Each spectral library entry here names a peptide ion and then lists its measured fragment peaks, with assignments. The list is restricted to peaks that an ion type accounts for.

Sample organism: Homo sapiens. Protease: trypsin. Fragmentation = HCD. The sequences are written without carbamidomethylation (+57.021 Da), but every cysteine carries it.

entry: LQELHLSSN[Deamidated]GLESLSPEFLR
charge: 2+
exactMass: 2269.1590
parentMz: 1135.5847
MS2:
1649.836,53 "y15"
1609.797,5 "b15"
1536.764,100 "y14"
1522.786,6 "b14"
1518.757,6 "y14-H2O"
1449.724,38 "y13"
1362.705,36 "y12"
1345.680,5 "y12-NH3"
1247.666,86 "y11"
1190.639,6 "y10"
1126.585,34 "prec-H2O^2+"
1077.558,18 "y9"
1070.519,5 "y19-NH3^2+"
1023.508,36 "b9"
1015.011,7 "y18^2+"
950.500,20 "y17^2+"
948.514,30 "y8"
908.486,14 "b8"
893.955,54 "y16^2+"
890.468,6 "b8-H2O"
884.946,14 "y16-H2O^2+"
861.492,10 "y7"
821.450,25 "b7"
803.450,11 "b7-H2O"
748.398,40 "y6"
734.421,67 "b6"
706.425,25 "a6"
661.366,51 "y5"
644.339,7 "y5-NH3"
621.336,86 "b5"
604.309,5 "b5-NH3"
593.343,40 "a5"
493.276,5 "internal ELHL"
484.277,7 "b4"
435.271,15 "y3"
380.192,13 "internal ELH"
371.193,46 "b3"
364.232,6 "internal LHL"
362.181,4 "internal ELH-H2O"
354.165,6 "b3-NH3"
288.203,5 "y2"
258.108,3 "internal QE"
251.151,26 "internal LH"
242.150,29 "b2"
225.124,5 "b2-NH3"
223.155,12 "internal LH-CO"
175.119,15 "y1"
158.091,3 "y1-NH3"
120.081,5 "immonium F"
110.072,22 "immonium H"
$$$$
Estimated probability: 99%